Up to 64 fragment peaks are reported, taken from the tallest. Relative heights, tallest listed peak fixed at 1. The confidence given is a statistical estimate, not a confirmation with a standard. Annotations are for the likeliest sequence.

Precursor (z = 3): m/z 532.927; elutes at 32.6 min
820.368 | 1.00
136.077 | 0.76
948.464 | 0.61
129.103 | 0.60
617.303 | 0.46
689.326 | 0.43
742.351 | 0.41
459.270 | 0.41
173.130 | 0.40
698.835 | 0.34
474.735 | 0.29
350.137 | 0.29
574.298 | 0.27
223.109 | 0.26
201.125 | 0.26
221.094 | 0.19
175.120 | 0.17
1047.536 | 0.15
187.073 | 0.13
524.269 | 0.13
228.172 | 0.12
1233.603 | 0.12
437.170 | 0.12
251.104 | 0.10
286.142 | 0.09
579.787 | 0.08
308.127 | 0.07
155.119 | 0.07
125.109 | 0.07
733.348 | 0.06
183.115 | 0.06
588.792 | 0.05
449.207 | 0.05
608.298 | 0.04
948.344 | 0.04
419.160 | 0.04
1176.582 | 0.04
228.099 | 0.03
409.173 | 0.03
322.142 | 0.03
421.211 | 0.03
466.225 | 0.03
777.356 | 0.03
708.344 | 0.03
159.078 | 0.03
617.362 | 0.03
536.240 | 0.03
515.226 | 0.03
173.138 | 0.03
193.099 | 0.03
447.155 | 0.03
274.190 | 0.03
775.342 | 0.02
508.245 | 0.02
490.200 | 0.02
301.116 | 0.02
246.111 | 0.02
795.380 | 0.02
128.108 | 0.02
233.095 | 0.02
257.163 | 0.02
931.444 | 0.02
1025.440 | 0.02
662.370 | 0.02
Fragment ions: 136.077 imm(Y); 159.078 internal GE-28; 173.130 a2; 175.120 y1; 183.115 b2-18; 187.073 internal GE; 193.099 internal YG-28; 201.125 b2; 221.094 internal YG; 223.109 internal SY-28; 228.172 internal VK; 233.095 internal SY-18; 251.104 internal SY; 257.163 y2-17; 274.190 y2; 286.142 internal GEV; 301.116 internal DGQ; 308.127 internal SYG; 350.137 internal YGE; 421.211 b4; 437.170 internal SYGE; 449.207 internal YGEV; 459.270 y4; 466.225 y8-17^2; 474.735 y8^2; 490.200 internal KMDD; 524.269 y9^2; 574.298 y5; 579.787 y10-18^2; 588.792 y10^2; 608.298 y11-18^2; 617.303 y11^2; 689.326 y6; 698.835 y12^2; 733.348 y13-18^2; 742.351 y13^2; 820.368 y7; 931.444 y8-17; 948.464 y8; 1047.536 y9; 1176.582 y10; 1233.603 y11
Call: LSYGEVKMDDGQVR
Chance of being right: 99%
Elemental formula: C67H109N19O24S | Matched intensity: 87% | Source protein: Single-stranded DNA-binding protein, mitochondrial (LOC113508427, A0A7E5X262) | Position in protein: 113-126 | Species: Trichoplusia ni | Residues the ladder does not order: G11-Q12

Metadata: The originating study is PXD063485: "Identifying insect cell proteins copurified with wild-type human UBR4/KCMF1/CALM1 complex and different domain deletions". Origin (species): Trichoplusia ni. Experimental condition: strain: High Five cells; material: purified recombinant human UBR4/KCMF1/CALM1 complex with copurified insect proteins; extract: HisTrap affinity and size-exclusion purification. The digest was prepared with trypsin. Measured on Orbitrap Exploris 480 (HCD).